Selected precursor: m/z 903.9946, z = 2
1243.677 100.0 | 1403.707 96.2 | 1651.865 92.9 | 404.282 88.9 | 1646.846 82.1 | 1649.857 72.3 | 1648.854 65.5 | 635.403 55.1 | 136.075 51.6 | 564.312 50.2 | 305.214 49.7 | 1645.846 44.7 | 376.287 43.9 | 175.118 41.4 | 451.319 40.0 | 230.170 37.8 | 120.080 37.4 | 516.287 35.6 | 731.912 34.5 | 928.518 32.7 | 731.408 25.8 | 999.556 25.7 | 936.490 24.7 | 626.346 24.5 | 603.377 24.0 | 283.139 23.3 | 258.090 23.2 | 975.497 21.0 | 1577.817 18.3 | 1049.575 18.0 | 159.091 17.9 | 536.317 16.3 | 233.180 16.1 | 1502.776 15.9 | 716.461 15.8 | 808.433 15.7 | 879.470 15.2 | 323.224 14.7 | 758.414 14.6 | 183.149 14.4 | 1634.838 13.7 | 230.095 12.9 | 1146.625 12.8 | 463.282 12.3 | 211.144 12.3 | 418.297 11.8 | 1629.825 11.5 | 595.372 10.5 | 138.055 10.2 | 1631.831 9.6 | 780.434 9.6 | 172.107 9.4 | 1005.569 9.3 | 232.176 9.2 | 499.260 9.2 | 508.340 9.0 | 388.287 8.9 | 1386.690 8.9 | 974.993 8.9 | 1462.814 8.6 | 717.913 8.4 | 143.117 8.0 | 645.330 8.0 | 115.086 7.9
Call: [TMTpro]-VC[Carbamidomethyl]PFAGILENGAVR
Posterior probability: 0.99
Other candidates: none in contention
Chemical formula: C74[13C]7H132N20[15N]2O22S
Explained intensity: 42%
Bond coverage: 10 of 13
From protein: Beta-2-glycoprotein 1 (APOH, P02749)
Order not shown by the fragments: N10-V13
Interpreted peaks:
m/z 175.118: y1
m/z 516.287: y5
m/z 645.330: y6
m/z 758.414: y7
m/z 928.518: y9
m/z 999.556: y10
m/z 1146.625: y11
m/z 1243.677: y12
m/z 1403.707: y13
m/z 404.282: b1
m/z 564.312: b2
m/z 808.433: b4
m/z 879.470: b5
m/z 936.490: b6
m/z 1049.575: b7
m/z 499.260: y5-NH3
m/z 1386.690: y13-NH3
m/z 376.287: a1
m/z 536.317: a2
m/z 780.434: a4
m/z 120.080: imm(F)
m/z 305.214: intact tag

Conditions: Organism(s): Homo sapiens. Peptides were produced with trypsin as the protease. Tandem mass spectra were obtained on Orbitrap Exploris 480 by means of HCD fragmentation.